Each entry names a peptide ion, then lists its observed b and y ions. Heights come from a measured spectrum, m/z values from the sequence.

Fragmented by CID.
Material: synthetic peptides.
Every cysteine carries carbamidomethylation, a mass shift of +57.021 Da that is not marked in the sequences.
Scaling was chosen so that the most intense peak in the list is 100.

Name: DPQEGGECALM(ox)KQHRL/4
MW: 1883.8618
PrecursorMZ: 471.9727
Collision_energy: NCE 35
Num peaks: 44
132.102 1 y1+
142.425 1 y3+++
185.112 11 y4+++
213.087 11 b2+
213.135 11 y3++
277.164 2 y4++
288.203 8 y2+
314.517 5 y7+++
338.196 7 y8+++
341.146 18 b3+
341.211 18 y5++
391.539 52 y9+++
414.729 100 y6++
425.262 13 y3+
434.553 45 y10+++
453.560 33 y11+++
471.271 1 y7++
472.568 1 y12+++
506.790 52 y8++
515.582 18 y13+++
527.210 9 b5+
533.229 7 b14+++
553.320 47 y4+
558.268 47 y14+++
584.231 40 b6+
585.263 35 b15+++
586.805 60 y9++
590.619 23 y15+++
651.326 19 y10++
679.837 6 y11++
681.415 6 y5+
708.348 7 y12++
713.274 14 b7+
799.340 1 b14++
828.451 1 y6+
836.898 1 y14++
873.304 2 b8+
877.391 1 b15++
885.425 1 y15++
941.535 1 y7+
944.341 1 b9+
1012.572 1 y8+
1057.426 1 b10+
1204.461 1 b11+

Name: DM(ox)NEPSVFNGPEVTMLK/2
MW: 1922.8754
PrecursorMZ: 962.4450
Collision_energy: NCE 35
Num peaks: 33
377.113 7 b3+
391.237 7 y3+
492.285 20 y4+
506.155 41 b4+
568.294 2 y10++
591.353 4 y5+
603.208 26 b5+
661.345 1 y12++
690.240 5 b6+
709.871 20 y13++
720.396 3 y6+
774.392 6 y14++
789.308 30 b7+
817.449 13 y7+
831.414 9 y15++
874.470 38 y8+
904.932 20 y16++
936.377 21 b8+
988.513 34 y9+
1050.420 14 b9+
1107.441 5 b10+
1135.582 79 y10+
1204.494 1 b11+
1234.650 8 y11+
1321.682 6 y12+
1333.536 2 b12+
1418.735 100 y13+
1432.605 9 b13+
1533.653 3 b14+
1547.777 4 y14+
1661.820 2 y15+
1664.693 2 b15+
1777.777 5 b16+

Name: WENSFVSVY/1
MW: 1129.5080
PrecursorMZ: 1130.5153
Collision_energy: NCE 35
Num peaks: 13
316.129 2 b2+
368.182 3 y3+
430.172 14 b3+
467.250 3 y4+
517.204 9 b4+
614.318 3 y5+
664.273 15 b5+
701.350 7 y6+
763.341 54 b6+
815.393 40 y7+
850.373 16 b7+
944.436 1 y8+
949.441 100 b8+

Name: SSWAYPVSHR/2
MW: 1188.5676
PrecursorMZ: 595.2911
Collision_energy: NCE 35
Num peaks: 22
175.071 7 b2+
175.119 7 y1+
298.169 5 y5++
312.178 7 y2+
361.151 23 b3+
379.701 7 y6++
399.210 17 y3+
415.219 11 y7++
432.188 44 b4+
498.278 7 y4+
508.235 83 b9++
508.259 83 y8++
551.775 10 y9++
595.251 1 b5+
595.331 1 y5+
692.304 2 b6+
758.394 100 y6+
791.372 4 b7+
829.432 55 y7+
878.404 1 b8+
1015.463 10 b9+
1015.511 10 y8+

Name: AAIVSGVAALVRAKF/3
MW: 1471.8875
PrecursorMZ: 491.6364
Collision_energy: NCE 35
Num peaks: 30
143.081 1 b2+
166.086 1 y1+
183.113 1 y3++
256.166 8 b3+
261.163 1 y4++
294.181 1 y2+
355.234 5 b4+
365.218 1 y3+
367.240 1 y6++
402.758 1 y7++
438.277 5 y8++
442.266 3 b5+
499.287 1 b6+
516.322 11 y10++
521.319 1 y4+
559.838 32 y11++
590.364 1 b13++
598.356 1 b7+
609.372 49 y12++
620.388 1 y5+
665.914 100 y13++
669.393 1 b8+
701.432 4 y14++
733.472 1 y6+
740.430 1 b9+
804.509 1 y7+
853.514 1 b10+
875.546 1 y8+
952.583 1 b11+
1108.684 1 b12+

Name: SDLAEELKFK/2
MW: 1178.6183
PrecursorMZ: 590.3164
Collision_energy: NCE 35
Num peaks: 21
203.066 3 b2+
294.181 14 y2+
316.150 16 b3+
387.187 7 b4+
397.226 1 y6++
422.276 10 y3+
432.745 7 y7++
489.287 100 y8++
516.230 4 b5+
517.264 3 b9++
535.360 16 y4+
546.800 11 y9++
645.273 7 b6+
664.403 24 y5+
758.357 10 b7+
793.445 49 y6+
864.483 53 y7+
886.452 3 b8+
977.567 10 y8+
1033.520 12 b9+
1092.594 1 y9+

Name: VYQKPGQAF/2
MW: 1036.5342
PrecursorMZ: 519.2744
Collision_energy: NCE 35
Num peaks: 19
166.086 6 y1+
237.123 9 y2+
263.139 56 b2+
337.187 3 b6++
365.182 1 y3+
388.208 21 y7++
391.198 43 b3+
401.216 1 b7++
436.735 26 b8++
469.740 34 y8++
519.256 1 y5+
519.293 1 b4+
616.345 1 b5+
647.351 63 y6+
673.367 1 b6+
775.410 100 y7+
801.425 16 b7+
872.462 11 b8+
938.473 5 y8+

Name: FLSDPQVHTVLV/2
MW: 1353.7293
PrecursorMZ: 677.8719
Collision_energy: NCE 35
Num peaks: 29
231.170 15 y2+
261.160 8 b2+
330.239 1 y3+
334.211 1 y6++
348.192 3 b3+
398.240 1 y7++
431.286 1 y4+
446.766 2 y8++
463.219 10 b4+
504.280 3 y9++
513.256 4 b9++
547.796 4 y10++
560.271 3 b5+
562.790 29 b10++
568.345 7 y5+
604.338 2 y11++
619.332 100 b11++
667.414 1 y6+
688.330 1 b6+
787.398 5 b7+
795.472 1 y7+
892.525 18 y8+
924.457 2 b8+
1007.552 5 y9+
1025.505 3 b9+
1094.584 16 y10+
1124.573 48 b10+
1207.668 1 y11+
1237.658 2 b11+

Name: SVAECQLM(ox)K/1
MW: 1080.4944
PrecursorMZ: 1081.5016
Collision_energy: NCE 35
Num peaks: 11
387.187 6 b4+
407.232 18 y3+
535.291 17 y4+
547.218 13 b5+
675.277 36 b6+
695.321 100 y5+
788.361 82 b7+
824.364 40 y6+
895.401 82 y7+
935.396 32 b8+
994.470 2 y8+

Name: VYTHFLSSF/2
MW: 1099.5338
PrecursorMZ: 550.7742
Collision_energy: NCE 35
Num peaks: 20
166.086 27 y1+
253.118 43 y2+
263.139 15 b2+
340.150 34 y3+
364.187 2 b3+
369.184 1 y6++
381.203 1 b6++
424.719 1 b7++
453.234 5 y4+
468.235 9 b8++
501.240 11 y8++
501.246 11 b4+
600.303 7 y5+
648.314 10 b5+
737.362 3 y6+
761.398 100 b6+
838.409 56 y7+
848.430 62 b7+
935.462 54 b8+
1001.473 5 y8+

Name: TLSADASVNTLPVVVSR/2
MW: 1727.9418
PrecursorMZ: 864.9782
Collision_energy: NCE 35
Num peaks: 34
262.151 3 y2+
302.171 1 b3+
361.219 8 y3+
373.208 1 b4+
460.288 7 y4+
488.235 3 b5+
542.330 1 y10++
559.272 4 b6+
559.356 4 y5+
621.364 1 y12++
646.304 3 b7+
656.409 100 y6+
678.878 1 y13++
714.396 1 y14++
745.373 6 b8+
757.912 5 y15++
769.493 22 y7+
814.454 1 y16++
859.416 1 b9+
870.541 8 y8+
960.463 7 b10+
984.584 52 y9+
1073.547 14 b11+
1083.652 17 y10+
1170.600 22 b12+
1170.684 22 y11+
1241.721 8 y12+
1269.668 2 b13+
1356.748 5 y13+
1368.737 4 b14+
1427.785 1 y14+
1467.805 3 b15+
1514.817 1 y15+
1554.837 1 b16+